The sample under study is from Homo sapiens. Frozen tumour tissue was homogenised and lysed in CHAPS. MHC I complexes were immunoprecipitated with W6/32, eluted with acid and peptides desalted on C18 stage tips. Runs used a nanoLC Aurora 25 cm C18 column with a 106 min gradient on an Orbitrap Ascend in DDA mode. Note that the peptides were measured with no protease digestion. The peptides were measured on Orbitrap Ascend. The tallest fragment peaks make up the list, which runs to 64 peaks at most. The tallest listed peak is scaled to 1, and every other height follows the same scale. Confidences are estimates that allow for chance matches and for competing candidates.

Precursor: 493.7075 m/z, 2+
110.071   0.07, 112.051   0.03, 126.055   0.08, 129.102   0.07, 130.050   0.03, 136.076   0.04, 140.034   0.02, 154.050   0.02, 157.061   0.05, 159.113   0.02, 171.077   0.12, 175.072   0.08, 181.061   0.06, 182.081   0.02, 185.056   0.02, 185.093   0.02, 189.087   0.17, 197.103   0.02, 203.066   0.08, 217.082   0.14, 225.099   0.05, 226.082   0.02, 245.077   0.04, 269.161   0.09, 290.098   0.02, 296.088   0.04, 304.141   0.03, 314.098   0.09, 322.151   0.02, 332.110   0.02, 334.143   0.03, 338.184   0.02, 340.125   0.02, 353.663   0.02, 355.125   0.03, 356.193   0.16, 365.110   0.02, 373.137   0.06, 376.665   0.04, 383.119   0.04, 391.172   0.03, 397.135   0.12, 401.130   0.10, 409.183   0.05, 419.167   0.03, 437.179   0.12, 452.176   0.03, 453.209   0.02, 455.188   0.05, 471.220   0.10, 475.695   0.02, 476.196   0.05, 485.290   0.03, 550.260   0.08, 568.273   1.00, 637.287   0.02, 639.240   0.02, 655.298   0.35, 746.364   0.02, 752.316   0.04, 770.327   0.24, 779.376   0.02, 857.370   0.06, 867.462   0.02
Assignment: ESDSPDSHL
Confidence in the match: confident
PTMs: none
Explained intensity: 62%
Bond coverage: 7 of 8
Protein match: Nucleolar protein 14 (NOP14, P78316)
Residues: 372-380
Observed mass: 985.400 Da
Order not shown by the fragments: H8-L9
Explained peaks:
110.071   0.07 = imm. H, 112.051   0.03 = ?, 126.055   0.08 = ?, 129.102   0.07 = ?, 130.050   0.03 = ?, 136.076   0.04 = ?, 140.034   0.02 = ?, 154.050   0.02 = ?, 157.061   0.05 = ?, 159.113   0.02 = ?, 171.077   0.12 = ?, 175.072   0.08 = internal SD-CO, 181.061   0.06 = ?, 182.081   0.02 = ?, 185.056   0.02 = internal SD-H2O, 185.093   0.02 = internal SP, 189.087   0.17 = a2, 197.103   0.02 = internal SH-CO, 203.066   0.08 = internal SD, 217.082   0.14 = b2, 225.099   0.05 = internal SH, 226.082   0.02 = ?, 245.077   0.04 = ?, 269.161   0.09 = y2, 290.098   0.02 = internal SDS, 296.088   0.04 = ?, 304.141   0.03 = ?, 314.098   0.09 = b3-H2O, 322.151   0.02 = ?, 332.110   0.02 = b3, 334.143   0.03 = ?, 338.184   0.02 = y3-H2O, 340.125   0.02 = internal DSH, 353.663   0.02 = ?, 355.125   0.03 = ?, 356.193   0.16 = y3, 365.110   0.02 = ?, 373.137   0.06 = ?, 376.665   0.04 = y7-H2O(2+), 383.119   0.04 = ?, 391.172   0.03 = ?, 397.135   0.12 = ?, 401.130   0.10 = b4-H2O, 409.183   0.05 = ?, 419.167   0.03 = ?, 437.179   0.12 = internal PDSH, 452.176   0.03 = ?, 453.209   0.02 = y4-H2O, 455.188   0.05 = ?, 471.220   0.10 = y4, 475.695   0.02 = ?, 476.196   0.05 = ?, 485.290   0.03 = ?, 550.260   0.08 = y5-H2O, 568.273   1.00 = y5, 637.287   0.02 = ?, 639.240   0.02 = ?, 655.298   0.35 = ?, 746.364   0.02 = ?, 752.316   0.04 = y7-H2O, 770.327   0.24 = y7, 779.376   0.02 = ?, 857.370   0.06 = y8, 867.462   0.02 = ?